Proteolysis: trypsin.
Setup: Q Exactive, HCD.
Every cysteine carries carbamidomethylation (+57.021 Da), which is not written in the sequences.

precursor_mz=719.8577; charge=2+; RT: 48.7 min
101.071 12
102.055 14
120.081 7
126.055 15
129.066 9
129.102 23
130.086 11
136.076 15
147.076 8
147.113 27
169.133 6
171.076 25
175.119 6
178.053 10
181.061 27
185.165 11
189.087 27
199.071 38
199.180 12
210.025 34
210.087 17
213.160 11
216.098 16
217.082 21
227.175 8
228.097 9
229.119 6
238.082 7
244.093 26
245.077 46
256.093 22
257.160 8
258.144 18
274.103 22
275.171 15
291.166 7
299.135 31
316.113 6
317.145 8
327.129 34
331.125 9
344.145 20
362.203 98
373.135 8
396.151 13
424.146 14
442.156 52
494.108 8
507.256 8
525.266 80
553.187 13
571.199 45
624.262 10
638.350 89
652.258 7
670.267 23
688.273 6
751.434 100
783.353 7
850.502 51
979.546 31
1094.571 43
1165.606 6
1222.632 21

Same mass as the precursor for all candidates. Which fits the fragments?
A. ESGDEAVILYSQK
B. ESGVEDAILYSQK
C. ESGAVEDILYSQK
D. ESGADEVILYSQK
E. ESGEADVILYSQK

D, peptide ESGADEVILYSQK. The counts of b and y ions that match are 12 for A, 11 for B, 12 for C, 14 for D and 12 for E.

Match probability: 99%
Marked peaks: {"y1": 147.11, "y2": 275.17, "y3": 362.20, "y4": 525.27, "y5": 638.35, "y6": 751.43, "y7": 850.50, "y8": 979.55, "y9": 1094.57, "y10": 1165.61, "y11": 1222.63, "b2": 217.08, "b3": 274.10, "b7": 688.27, "y1-H2O": 129.10, "y1-NH3": 130.09, "y2-H2O": 257.16, "y2-NH3": 258.14, "y4-H2O": 507.26, "b2-H2O": 199.07, "b3-H2O": 256.09, "b4-H2O": 327.13, "b5-H2O": 442.16, "b6-H2O": 571.20, "b7-H2O": 670.27, "b8-H2O": 783.35, "a1": 102.06, "a2": 189.09, "internal-GA": 129.07, "internal-VI-CO": 185.17, "internal-IL-CO": 199.18, "internal-VI": 213.16, "internal-SQ": 216.10, "internal-IL": 227.18, "internal-EV": 229.12, "internal-GAD": 244.09, "internal-DE": 245.08, "internal-ADE": 316.11, "internal-SGAD": 331.13, "internal-DEV": 344.15, "internal-GADE": 373.14, "immonium Q": 101.07, "immonium Y": 136.08}